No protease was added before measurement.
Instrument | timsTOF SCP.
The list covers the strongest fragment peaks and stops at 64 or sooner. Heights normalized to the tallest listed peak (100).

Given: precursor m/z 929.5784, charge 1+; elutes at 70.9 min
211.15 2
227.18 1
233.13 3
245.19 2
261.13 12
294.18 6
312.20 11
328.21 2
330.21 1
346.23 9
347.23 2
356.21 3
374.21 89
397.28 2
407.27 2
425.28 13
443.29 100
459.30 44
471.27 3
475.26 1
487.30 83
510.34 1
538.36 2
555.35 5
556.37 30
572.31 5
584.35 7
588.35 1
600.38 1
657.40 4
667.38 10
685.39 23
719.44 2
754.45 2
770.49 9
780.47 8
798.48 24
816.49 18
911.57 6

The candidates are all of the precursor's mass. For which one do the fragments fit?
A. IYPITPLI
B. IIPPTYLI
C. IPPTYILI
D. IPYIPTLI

IPYIPTLI, candidate D.

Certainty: very high, 99%
Peak annotations:
245.19 y2
346.23 y3
443.29 y4
556.37 y5
719.44 y6
816.49 y7
211.15 b2
374.21 b3
487.30 b4
584.35 b5
685.39 b6
798.48 b7
227.18 y2-H2O
425.28 y4-H2O
538.36 y5-H2O
667.38 b6-H2O
780.47 b7-H2O
459.30 a4
657.40 a6
770.49 a7
911.57 p-H2O
233.13 internal PY-CO
261.13 internal PY
294.18 internal IPT-H2O
312.20 internal IPT
471.27 internal PYIP
475.26 internal YIPT
572.31 internal PYIPT
347.23 y3 iso1